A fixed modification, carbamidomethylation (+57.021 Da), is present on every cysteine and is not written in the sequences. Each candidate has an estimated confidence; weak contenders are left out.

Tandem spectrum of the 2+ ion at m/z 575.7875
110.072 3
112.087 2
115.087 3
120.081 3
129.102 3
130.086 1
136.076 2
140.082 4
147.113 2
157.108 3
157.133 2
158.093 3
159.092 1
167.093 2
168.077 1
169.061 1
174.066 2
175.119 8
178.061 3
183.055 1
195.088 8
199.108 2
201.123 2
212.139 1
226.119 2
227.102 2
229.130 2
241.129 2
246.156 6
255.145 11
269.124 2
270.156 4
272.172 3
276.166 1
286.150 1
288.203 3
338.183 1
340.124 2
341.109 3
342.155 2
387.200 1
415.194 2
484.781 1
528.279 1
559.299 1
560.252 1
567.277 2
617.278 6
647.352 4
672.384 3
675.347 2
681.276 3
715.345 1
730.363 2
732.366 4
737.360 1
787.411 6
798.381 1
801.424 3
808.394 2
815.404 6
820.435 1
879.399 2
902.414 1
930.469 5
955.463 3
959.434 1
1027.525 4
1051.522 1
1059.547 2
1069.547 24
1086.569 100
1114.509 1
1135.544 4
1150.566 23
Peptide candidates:
  REELFGM[Oxidation]PR, 90%
Formula: C49H79N15O15S
Calculated monoisotopic mass: 1149.5601 Da
Error: +0.3 ppm
Intensity explained: 30%
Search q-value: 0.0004
Fragment assignments: immonium R-NH3 = 112.087; immonium F = 120.081; y(1)-H2O = 157.108; y(1)-NH3 = 158.093; y(1) = 175.119; y(2)-NH3 = 255.145; b(2)-NH3 = 269.124; y(2) = 272.172; b(2) = 286.150; b(5)^2 = 338.183; a(3) = 387.200; b(3) = 415.194; b(4) = 528.279; y(5)-CH4SO = 559.299; prec-NH3^2 = 567.277; a(5) = 647.352; y(6)-CH4SO = 672.384; b(5) = 675.347; b(6)-NH3 = 715.345; b(6) = 732.366; y(7)-CH4SO = 801.424; b(7)-CH4SO = 815.404; b(7) = 879.399; y(8)-CH4SO = 930.469; b(8)-NH3 = 959.434; prec = 1150.566

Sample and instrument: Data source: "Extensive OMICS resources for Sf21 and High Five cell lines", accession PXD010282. Species in the dataset: Spodoptera frugiperda and Trichoplusia ni. Sample details: strain: Sf21; material: cells; extract: tryptic peptides, high pH reversed-phase prefractionated; method: MaxQuant Andromeda peak list, HCD FTMS. Protease for the digest: trypsin. Fragment peaks have been charge-reduced to 1+ wherever their charge could be determined.